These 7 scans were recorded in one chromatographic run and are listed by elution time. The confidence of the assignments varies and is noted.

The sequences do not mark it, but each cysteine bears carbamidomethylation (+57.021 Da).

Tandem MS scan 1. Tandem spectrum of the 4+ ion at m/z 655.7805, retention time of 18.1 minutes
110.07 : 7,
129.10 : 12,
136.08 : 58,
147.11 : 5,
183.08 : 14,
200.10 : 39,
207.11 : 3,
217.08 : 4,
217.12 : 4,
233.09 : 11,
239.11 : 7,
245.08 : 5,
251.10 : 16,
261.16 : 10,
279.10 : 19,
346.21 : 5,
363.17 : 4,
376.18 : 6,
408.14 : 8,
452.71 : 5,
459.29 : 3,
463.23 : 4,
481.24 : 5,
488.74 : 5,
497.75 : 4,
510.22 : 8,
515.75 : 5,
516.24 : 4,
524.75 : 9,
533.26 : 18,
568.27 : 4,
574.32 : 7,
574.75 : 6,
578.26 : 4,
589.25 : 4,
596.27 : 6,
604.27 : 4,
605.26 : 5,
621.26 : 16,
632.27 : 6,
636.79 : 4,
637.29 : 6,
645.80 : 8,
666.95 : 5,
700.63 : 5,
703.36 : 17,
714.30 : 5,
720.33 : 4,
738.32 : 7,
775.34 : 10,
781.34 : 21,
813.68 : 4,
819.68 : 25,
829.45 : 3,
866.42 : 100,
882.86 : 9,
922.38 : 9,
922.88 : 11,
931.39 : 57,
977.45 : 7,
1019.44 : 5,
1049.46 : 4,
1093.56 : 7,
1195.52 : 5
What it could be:
* YDEITHPPSTTDDENGDKNDN[Deamidated]GGK: 0.80
* YDEITHPPSTTDDEN[Deamidated]GDKNDNGGK: 0.20
The peaks do not settle the modification site.
Assigned peaks for the first candidate: imm H 110.07 | y1-H2O 129.10 | imm Y 136.08 | y1 147.11 | internal TD 217.08 | internal TH 239.11 | internal DE 245.08 | a2 251.10 | y3 261.16 | b2 279.10 | y4 376.18 | b3 408.14 | internal EITH 481.24 | y10 2+ 510.22 | y11 2+ 574.75 | b5-H2O 604.27 | y6 605.26 | y18 3+ 621.26 | y19 3+ 666.95 | y20 3+ 700.63 | y21 3+ 738.32 | y22 3+ 781.34 | y23 3+ 819.68 | y17 2+ 882.86 | y18-H2O 2+ 922.38 | y18-NH3 2+ 922.88 | y18 2+ 931.39 | y10 1019.44

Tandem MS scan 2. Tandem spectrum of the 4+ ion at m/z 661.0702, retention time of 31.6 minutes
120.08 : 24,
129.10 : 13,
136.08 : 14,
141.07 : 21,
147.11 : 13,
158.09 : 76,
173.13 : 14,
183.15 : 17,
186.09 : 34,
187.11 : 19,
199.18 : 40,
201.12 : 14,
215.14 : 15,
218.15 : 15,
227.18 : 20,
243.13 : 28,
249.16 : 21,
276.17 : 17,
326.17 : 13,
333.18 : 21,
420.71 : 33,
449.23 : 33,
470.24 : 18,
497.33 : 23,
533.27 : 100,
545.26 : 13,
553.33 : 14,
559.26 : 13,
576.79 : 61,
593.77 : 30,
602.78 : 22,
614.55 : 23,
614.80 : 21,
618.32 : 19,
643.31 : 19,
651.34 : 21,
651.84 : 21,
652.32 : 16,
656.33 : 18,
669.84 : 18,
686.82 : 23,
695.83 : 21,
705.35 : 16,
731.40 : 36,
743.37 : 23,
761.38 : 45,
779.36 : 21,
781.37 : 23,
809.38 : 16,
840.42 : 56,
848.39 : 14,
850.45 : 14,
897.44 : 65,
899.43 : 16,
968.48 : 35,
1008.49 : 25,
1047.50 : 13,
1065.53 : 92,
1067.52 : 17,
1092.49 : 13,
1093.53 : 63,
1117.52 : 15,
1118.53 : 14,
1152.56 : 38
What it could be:
* NAPLDSKDENFASVSPAGPSSVHN[Deamidated]AK isolated at M+1: 0.80
* NAPLDSKDEN[Deamidated]FASVSPAGPSSVHN[Deamidated]AK: 0.05
A deamidated peptide is hard to tell from a heavier isotope of the unmodified one.
Assigned peaks for the first candidate: imm F 120.08 | y1-H2O 129.10 | y1 147.11 | a2 158.09 | b2 186.09 | internal SV 187.11 | y2-NH3 201.12 | y2 218.15 | internal PLD 326.17 | y3 333.18 | y8 2+ 420.71 | y9 2+ 449.23 | y4 470.24 | y11 2+ 533.27 | y12 2+ 576.79 | y24 4+ 614.55 | y24 4+ iso1 614.80 | y6 656.33 | y14 2+ 669.84 | y15 2+ 705.35 | y7 743.37 | b15-H2O 2+ 779.36 | y8 840.42 | y9 897.44 | y10 968.48 | y11 1065.53 | y12 1152.56

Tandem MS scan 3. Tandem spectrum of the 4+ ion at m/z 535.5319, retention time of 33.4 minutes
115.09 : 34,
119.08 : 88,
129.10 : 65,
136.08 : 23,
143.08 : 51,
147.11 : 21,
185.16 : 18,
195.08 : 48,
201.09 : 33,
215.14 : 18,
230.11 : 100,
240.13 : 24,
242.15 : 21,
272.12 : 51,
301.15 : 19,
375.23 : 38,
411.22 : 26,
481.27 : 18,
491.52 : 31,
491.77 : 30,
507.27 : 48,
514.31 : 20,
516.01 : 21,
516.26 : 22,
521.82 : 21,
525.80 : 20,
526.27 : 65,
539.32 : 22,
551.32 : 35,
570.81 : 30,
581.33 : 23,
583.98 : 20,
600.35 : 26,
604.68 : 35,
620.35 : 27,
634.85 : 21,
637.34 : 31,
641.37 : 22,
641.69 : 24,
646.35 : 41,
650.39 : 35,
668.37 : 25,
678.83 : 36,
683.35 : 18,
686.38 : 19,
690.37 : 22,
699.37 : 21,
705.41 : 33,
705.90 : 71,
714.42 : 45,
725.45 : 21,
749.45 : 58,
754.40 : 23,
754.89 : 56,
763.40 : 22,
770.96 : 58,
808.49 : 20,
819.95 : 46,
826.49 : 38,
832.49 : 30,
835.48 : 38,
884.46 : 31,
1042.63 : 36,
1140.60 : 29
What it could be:
* TQAAELQEKPLT[Phospho]PLKYTK: 0.98
Mods: phosphorylation on T12
Formula: C93H156N23O32P
Matched intensity: 53%
Assigned peaks: internal AA-CO 115.09 | y1-H2O 129.10 | imm Y 136.08 | internal AA 143.08 | y1 147.11 | internal AE 201.09 | b2 230.11 | internal LQ 242.15 | internal AAE 272.12 | b3 301.15 | y6 2+ 375.23 | y3 411.22 | y9-H3PO4 2+ 521.82 | y4 539.32 | y9 2+ 570.81 | y10 2+ 634.85 | y16 3+ 637.34 | y11-H3PO4 2+ 650.39 | y11-H2O 2+ 690.37 | y11 2+ 699.37 | y12-H3PO4 2+ 714.42 | y6 749.45 | y12-H2O 2+ 754.40 | y12-NH3 2+ 754.89 | y12 2+ 763.40 | y13-H3PO4 2+ 770.96 | y13 2+ 819.95 | y7-H3PO4 832.49 | y14-H3PO4 2+ 835.48 | y14 2+ 884.46 | y9-H3PO4 1042.63 | y9 1140.60

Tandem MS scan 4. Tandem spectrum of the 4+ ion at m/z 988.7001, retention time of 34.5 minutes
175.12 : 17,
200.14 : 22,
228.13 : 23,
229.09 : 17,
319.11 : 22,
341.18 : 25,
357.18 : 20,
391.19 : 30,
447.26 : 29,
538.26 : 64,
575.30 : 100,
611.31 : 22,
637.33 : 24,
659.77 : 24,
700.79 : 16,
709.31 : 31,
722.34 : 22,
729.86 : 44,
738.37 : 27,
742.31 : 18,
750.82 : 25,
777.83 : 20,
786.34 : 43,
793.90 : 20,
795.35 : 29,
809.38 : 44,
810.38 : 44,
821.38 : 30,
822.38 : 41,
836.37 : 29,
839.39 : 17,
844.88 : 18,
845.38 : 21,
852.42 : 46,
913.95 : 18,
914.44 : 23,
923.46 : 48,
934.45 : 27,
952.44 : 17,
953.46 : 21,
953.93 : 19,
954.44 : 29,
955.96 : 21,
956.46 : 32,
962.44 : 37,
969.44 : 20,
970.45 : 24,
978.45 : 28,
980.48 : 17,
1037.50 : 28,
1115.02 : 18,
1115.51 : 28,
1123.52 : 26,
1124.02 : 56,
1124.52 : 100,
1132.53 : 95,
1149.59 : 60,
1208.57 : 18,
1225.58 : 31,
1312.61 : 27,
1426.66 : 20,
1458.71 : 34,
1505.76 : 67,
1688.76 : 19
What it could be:
* NNSN[Deamidated]N[Deamidated]KTSNNNNVTAVPAATPANTNNSTSNANTVFSER: 0.05
* NNSN[Deamidated]NKTSNN[Deamidated]NNVTAVPAATPANTNNSTSNANTVFSER: 0.05
* NNSNN[Deamidated]KTSNN[Deamidated]NNVTAVPAATPANTNNSTSNANTVFSER: 0.05
* NNSN[Deamidated]NKTSNNN[Deamidated]NVTAVPAATPANTNNSTSNANTVFSER: 0.05
The peaks do not settle the modification site.
Assigned peaks for the first candidate: y1 175.12 | b2 229.09 | internal PAAT 341.18 | y3 391.19 | y4 538.26 | y5 637.33 | b12 2+ 659.77 | b13-NH3 2+ 700.79 | b13 2+ 709.31 | y6 738.37 | b14-H2O 2+ 750.82 | b15-H2O 2+ 786.34 | b15 2+ 795.35 | y15 2+ 821.38 | b16-NH3 2+ 836.37 | b16 2+ 844.88 | b16 2+ iso1 845.38 | y7 852.42 | y8 923.46 | y18-NH3 2+ 953.93 | y18-NH3 2+ iso1 954.44 | y18 2+ 962.44 | y9 1037.50 | y22-H2O 2+ 1123.52 | y22-NH3 2+ 1124.02 | y10 1124.52 | y22 2+ 1132.53 | y11-NH3 1208.57 | y11 1225.58 | y12 1312.61 | y13 1426.66 | b16 1688.76

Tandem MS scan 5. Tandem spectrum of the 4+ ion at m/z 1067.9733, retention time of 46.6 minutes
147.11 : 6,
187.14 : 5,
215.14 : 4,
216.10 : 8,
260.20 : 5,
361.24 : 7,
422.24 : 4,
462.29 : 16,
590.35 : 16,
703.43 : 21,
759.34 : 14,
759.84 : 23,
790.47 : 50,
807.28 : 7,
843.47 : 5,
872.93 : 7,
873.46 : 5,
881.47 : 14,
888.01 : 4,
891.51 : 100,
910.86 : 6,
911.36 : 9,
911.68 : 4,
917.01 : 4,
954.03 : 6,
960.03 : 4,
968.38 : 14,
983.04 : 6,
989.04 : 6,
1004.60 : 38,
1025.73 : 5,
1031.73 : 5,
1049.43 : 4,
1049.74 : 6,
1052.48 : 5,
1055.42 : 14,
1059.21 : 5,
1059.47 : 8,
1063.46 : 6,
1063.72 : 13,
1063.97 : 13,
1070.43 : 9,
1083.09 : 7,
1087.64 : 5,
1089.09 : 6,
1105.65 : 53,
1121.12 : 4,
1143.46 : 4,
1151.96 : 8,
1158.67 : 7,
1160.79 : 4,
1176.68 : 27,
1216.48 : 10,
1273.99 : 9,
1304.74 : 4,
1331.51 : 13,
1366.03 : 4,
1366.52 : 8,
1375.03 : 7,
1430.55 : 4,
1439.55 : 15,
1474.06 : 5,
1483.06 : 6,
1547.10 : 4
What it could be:
* SSGDNSGSDGKNDDDVNRN[Deamidated]GFYEDDSESQATLTSLQTTLK: 0.70
* SSGDNSGSDGKN[Deamidated]DDDVNRNGFYEDDSESQATLTSLQTTLK: 0.15
* SSGDNSGSDGKNDDDVN[Deamidated]RNGFYEDDSESQATLTSLQTTLK: 0.10
The peaks do not settle the modification site.
Assigned peaks for the first candidate: y1 147.11 | internal TL-CO 187.14 | internal TL 215.14 | internal SQ 216.10 | y2 260.20 | y3 361.24 | y4 462.29 | y5 590.35 | y6 703.43 | y7 790.47 | b9 807.28 | b25 3+ 888.01 | y8 891.51 | b18 2+ 910.86 | b18 2+ iso1 911.36 | b26 3+ 917.01 | b27 3+ 960.03 | b19 2+ 968.38 | b28 3+ 989.04 | y9 1004.60 | b29 3+ 1031.73 | b30 3+ 1055.42 | parent-H2O 4+ 1063.46 | parent-NH3 4+ 1063.72 | parent-NH3 4+ iso1 1063.97 | b21 2+ 1070.43 | y10-H2O 1087.64 | b31 3+ 1089.09 | y10 1105.65 | b22-NH3 2+ 1143.46 | b22 2+ 1151.96 | y11-H2O 1158.67 | y11 1176.68 | b23 2+ 1216.48 | b24 2+ 1273.99 | y12 1304.74 | b25 2+ 1331.51 | b26-H2O 2+ 1366.03 | b26-NH3 2+ 1366.52 | b26 2+ 1375.03 | b27-H2O 2+ 1430.55 | b27 2+ 1439.55 | b28-H2O 2+ 1474.06 | b28 2+ 1483.06 | b29 2+ 1547.10

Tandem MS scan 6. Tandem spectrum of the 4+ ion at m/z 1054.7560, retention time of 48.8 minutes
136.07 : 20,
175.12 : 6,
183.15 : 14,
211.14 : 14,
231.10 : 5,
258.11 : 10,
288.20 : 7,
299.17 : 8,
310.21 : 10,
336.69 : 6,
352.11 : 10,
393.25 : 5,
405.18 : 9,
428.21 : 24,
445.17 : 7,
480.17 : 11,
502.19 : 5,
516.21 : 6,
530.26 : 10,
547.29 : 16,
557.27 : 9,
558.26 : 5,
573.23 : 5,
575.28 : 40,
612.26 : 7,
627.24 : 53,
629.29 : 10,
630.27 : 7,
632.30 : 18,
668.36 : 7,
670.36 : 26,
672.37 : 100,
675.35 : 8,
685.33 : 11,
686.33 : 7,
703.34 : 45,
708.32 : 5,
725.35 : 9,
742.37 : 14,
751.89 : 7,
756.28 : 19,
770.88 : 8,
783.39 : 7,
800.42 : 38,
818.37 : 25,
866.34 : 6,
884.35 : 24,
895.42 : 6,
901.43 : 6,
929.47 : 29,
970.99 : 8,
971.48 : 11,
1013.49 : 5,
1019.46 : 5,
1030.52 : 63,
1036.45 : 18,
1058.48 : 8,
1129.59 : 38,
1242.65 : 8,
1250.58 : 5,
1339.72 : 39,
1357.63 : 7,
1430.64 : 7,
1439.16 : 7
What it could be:
* ISNANEISANTNN[Deamidated]TCTISTSKFESQYPIVTEQPSAEIR: 0.15
* ISNANEISANTN[Deamidated]NTCTISTSKFESQYPIVTEQPSAEIR: 0.15
* ISNANEISANTNNTCTISTSKFESQYPIVTEQPSAEIR isolated at M+1: 0.15
* ISNANEISAN[Deamidated]TNNTCTISTSKFESQYPIVTEQPSAEIR: 0.15
Assigned peaks for the first candidate: imm Y 136.07 | y1 175.12 | internal PI-CO 183.15 | internal PI 211.14 | internal TE 231.10 | internal EQ 258.11 | y2 288.20 | internal PIV 310.21 | y6 2+ 336.69 | internal ANEI 428.21 | b6-NH3 612.26 | b6 629.29 | internal PIVTEQ 668.36 | y12 2+ 670.36 | y6 672.37 | b7-NH3 725.35 | b7 742.37 | y13 2+ 751.89 | y7 800.42 | y8 929.47 | y9-NH3 1013.49 | y9 1030.52 | y10 1129.59 | y12 1339.72 | b26-NH3 2+ 1430.64 | b26 2+ 1439.16

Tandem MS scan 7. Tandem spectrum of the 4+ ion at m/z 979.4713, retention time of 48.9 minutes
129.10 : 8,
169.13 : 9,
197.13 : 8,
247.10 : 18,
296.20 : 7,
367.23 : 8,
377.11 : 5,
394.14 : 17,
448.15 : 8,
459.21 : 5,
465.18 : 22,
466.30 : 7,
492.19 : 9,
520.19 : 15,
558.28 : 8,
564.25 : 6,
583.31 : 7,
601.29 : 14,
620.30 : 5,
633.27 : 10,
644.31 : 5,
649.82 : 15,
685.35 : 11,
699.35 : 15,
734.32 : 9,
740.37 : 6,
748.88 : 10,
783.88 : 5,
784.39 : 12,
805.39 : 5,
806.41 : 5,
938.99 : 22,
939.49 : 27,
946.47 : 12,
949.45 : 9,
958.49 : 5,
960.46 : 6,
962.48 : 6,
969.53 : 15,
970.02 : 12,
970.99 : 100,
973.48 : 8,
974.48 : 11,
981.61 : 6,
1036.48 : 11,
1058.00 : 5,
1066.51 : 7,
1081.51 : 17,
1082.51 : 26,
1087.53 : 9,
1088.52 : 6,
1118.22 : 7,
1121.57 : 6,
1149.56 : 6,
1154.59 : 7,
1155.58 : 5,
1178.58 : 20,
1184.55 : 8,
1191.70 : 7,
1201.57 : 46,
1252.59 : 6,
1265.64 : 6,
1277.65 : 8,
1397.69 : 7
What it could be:
* LDTEVKNTN[Deamidated]ANPVVATDPVAAKPDNLANFSNEVAM[Oxidation]NN: 0.45
* LDTEVKN[Deamidated]TNANPVVATDPVAAKPDNLANFSNEVAM[Oxidation]NN: 0.40
The peaks do not settle the modification site.
Assigned peaks for the first candidate: y2 247.10 | internal PVV 296.20 | internal PVVA 367.23 | y3-NH3 377.11 | y3 394.14 | y4-NH3 448.15 | b4 459.21 | y4 465.18 | b5 558.28 | y5 564.25 | internal PVVATD 583.31 | b11 2+ 601.29 | b12 2+ 649.82 | b13 2+ 699.35 | b14-NH3 2+ 740.37 | b14 2+ 748.88 | y20-NH3 2+ 1058.00 | y20 2+ 1066.51 | b10 1087.53 | b11-NH3 1184.55 | b11 1201.57 | b13 1397.69

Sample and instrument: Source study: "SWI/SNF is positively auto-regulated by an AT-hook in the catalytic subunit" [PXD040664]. The sample derives from Saccharomyces cerevisiae. The study examines how the AT-hook in the catalytic subunit Snf2 regulates yeast SWI/SNF chromatin remodeling activity. Here, purified yeast SWI/SNF bound to nucleosomes was chemically crosslinked and analysed by crosslinking mass spectrometry to map contacts of the AT-hook with the SnAC and ATPase domains and with histones. FLAG-purified SWI/SNF with 29N59 nucleosomes and Gal4-VP16, BS3 crosslinked, TCA precipitated, reduced, alkylated, trypsin digested, C18 desalted, strong cation exchange fractionated; LTQ Orbitrap Elite; pLink and Nexus crosslink search. Sample details: material: purified SWI/SNF complex bound to nucleosomes; treatment: BS3 crosslinking; dose: 115 uM BS3; time: 2 h crosslinking. Proteolytic enzyme: trypsin. Tandem mass spectra were obtained on LTQ Orbitrap Elite by means of HCD fragmentation.